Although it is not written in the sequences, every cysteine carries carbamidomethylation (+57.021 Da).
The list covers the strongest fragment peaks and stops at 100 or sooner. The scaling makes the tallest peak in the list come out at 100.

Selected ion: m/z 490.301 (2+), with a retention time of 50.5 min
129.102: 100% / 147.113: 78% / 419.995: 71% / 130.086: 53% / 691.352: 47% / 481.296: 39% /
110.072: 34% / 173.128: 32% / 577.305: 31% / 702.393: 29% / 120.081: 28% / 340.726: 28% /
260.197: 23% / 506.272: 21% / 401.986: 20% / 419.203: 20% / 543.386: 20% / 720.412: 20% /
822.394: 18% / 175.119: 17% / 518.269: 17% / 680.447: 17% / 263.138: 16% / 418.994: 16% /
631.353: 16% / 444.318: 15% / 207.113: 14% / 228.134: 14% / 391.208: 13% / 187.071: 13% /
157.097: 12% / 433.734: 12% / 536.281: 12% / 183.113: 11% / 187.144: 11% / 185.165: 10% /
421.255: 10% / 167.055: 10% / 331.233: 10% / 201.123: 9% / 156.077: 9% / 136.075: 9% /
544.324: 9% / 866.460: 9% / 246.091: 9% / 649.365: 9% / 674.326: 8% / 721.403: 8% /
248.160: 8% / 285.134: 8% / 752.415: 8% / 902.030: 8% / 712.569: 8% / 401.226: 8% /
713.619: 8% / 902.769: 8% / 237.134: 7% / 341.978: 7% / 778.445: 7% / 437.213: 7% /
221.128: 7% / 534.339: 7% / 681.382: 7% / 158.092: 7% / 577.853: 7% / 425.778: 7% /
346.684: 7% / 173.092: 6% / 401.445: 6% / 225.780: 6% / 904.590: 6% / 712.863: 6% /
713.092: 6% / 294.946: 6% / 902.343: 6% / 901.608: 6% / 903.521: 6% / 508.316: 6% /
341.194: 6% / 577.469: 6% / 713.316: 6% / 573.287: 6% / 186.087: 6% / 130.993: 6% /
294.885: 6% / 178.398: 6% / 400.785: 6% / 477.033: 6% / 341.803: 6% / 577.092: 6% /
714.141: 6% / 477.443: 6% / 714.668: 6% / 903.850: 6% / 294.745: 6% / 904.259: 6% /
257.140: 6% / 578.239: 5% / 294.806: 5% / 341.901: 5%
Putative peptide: EGIHVLAIK [firm]
Modifications: none
Elemental formula: C45H78N12O12
Calculated mass: 978.5862 Da
Bonds covered: 8 of 8
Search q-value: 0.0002
Source protein: Pyruvate carboxylase (A0A0F7SPN6)
Protein's organism: Phaffia rhodozyma
Assignments: immonium H at 110.072; y1-H2O at 129.102; y1-NH3 at 130.086; y1 at 147.113; b2 at 187.071; y2 at 260.197; y3 at 331.233; y6²⁺ at 340.726; b4-H2O at 419.203; internal HVLA at 421.255; y8²⁺ at 425.778; b4 at 437.213; y4 at 444.318; precursor-H2O²⁺ at 481.296; b5-H2O at 518.269; b5 at 536.281; y5 at 543.386; b6-H2O at 631.353; b6 at 649.365; y6 at 680.447; b7-H2O at 702.393

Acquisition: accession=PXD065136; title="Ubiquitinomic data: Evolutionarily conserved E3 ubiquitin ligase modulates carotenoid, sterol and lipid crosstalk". The specimen is from Phaffia rhodozyma. Sample details: strain: CBS 6938; material: cells; time: 12 h culture; extract: K-ε-GG ubiquitin remnant peptide enrichment. Proteolytic enzyme: trypsin. Which instrument and fragmentation? Q Exactive HF-X and HCD.